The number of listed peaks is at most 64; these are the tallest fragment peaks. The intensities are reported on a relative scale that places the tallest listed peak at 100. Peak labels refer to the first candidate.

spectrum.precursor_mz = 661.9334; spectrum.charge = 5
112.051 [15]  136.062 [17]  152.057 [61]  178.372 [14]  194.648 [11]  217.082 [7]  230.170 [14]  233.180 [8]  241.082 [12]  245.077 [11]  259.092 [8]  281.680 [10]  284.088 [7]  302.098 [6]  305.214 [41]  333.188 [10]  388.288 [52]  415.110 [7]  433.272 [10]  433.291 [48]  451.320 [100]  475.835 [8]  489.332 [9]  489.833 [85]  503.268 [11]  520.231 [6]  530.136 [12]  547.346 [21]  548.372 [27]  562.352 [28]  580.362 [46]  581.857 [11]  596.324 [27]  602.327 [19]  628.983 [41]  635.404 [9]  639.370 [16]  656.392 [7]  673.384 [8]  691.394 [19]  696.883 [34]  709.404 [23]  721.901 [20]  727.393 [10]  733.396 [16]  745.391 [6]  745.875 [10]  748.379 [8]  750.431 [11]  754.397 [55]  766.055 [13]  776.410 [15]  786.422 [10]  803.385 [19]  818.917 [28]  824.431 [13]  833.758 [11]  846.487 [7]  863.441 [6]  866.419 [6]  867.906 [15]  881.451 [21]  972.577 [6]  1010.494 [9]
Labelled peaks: 451.320: y1, 580.362: y2, 709.404: y3, 824.431: y4, 881.451: y5, 1010.494: y6, 721.901: y7++, 786.422: y8++, 433.272: b1, 433.291: b2++, 489.833: b3++, 547.346: b4++, 745.875: b7++, 803.385: b8++, 867.906: b9++, 766.055: b11+++, 866.419: b14+++, 562.352: y2-H2O, 281.680: y2-H2O++, 691.394: y3-H2O, 863.441: y5-H2O, 581.857: b5-H3PO4++, 639.370: b6-H3PO4++, 696.883: b7-H3PO4++, 754.397: b8-H3PO4++, 818.917: b9-H3PO4++, 217.082: internal-DE-CO, 241.082: internal-EE-H2O, 245.077: internal-DE, 259.092: internal-EE, 284.088: internal-EGD-H2O, 302.098: internal-EGD, 305.214: tag ion
First choice: [TMTpro]-QK[TMTpro]IDS[Phospho]DDDEEK[TMTpro]EGDEEK[TMTpro]
Reliability: 99%
Modifications: a TMTpro tag on the N-terminus, a TMTpro tag on K2, phosphorylation on S5, a TMTpro tag on K11 and a TMTpro tag on K17
Elemental formula: C111[13C]28H226N25[15N]8O55P
Calculated monoisotopic mass: 3304.6342 Da
Mass error: -1.1 ppm
Explained intensity: 62%
Cleavages seen: 14 of 16
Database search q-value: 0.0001
Order taken from the database: S5-D7

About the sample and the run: Organism of origin: Mus musculus. Experimental condition: material: pancreas tissue; extract: phosphopeptide enrichment (Fe-NTA). Protease for the digest: trypsin. Spectra from Orbitrap Fusion Lumos, fragmentation method HCD.